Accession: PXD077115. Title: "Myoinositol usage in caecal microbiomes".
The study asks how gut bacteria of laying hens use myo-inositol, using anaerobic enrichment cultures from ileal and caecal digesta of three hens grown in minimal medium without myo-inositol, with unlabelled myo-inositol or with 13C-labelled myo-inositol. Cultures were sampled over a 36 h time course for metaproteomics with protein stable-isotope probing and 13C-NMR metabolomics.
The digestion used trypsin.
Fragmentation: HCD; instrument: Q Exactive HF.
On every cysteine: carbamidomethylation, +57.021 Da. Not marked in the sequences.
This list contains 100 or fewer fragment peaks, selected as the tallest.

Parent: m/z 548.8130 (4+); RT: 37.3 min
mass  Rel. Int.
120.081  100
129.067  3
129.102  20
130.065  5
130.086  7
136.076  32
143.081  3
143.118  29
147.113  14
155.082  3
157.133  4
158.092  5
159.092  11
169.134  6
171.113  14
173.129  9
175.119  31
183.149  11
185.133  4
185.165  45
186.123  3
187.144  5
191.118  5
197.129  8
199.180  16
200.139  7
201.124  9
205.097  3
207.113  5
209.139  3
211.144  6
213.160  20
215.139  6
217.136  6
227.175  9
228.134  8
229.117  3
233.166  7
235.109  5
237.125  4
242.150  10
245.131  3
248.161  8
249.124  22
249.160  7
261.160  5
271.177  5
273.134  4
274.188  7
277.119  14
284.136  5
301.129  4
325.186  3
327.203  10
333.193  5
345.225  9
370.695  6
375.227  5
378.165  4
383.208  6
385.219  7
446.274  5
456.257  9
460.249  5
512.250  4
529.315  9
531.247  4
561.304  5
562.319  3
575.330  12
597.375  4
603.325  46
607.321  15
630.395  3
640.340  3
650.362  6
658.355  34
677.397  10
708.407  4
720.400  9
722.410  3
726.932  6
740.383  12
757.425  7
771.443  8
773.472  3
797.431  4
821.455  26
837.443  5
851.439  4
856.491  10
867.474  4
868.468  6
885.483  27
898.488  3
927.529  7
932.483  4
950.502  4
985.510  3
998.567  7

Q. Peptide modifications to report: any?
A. No.

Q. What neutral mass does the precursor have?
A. 2191.223 Da, which is the difference m/z − 1.00728 multiplied by 4.

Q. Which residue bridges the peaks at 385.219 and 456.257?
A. The spacing comes out at 71.038. That corresponds to alanine (A), residue mass 71.037.

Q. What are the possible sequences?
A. RLDAFHVLLDRPEALASLR
Est. probability: 0.99

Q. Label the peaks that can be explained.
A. Imm-F (120.081), y1-17 (158.092), y1 (175.119), y2-17 (271.177), b6^2+ (370.695), b3 (385.219), y4 (446.274), b4 (456.257), a5 (575.330), b5 (603.325), y6 (630.395), y12^2+ (677.397), y13^2+ (726.932), b6 (740.383), y8 (856.491)
Apparently also in the isolation window: VLNLPWVEK/2 at m/z 549.32, with y1 (147.113), b2 (213.160), b3 (327.203), y3 (375.227), y4 (561.304), y5 (658.355), y6 (771.443), y7 (885.483), y8 (998.567)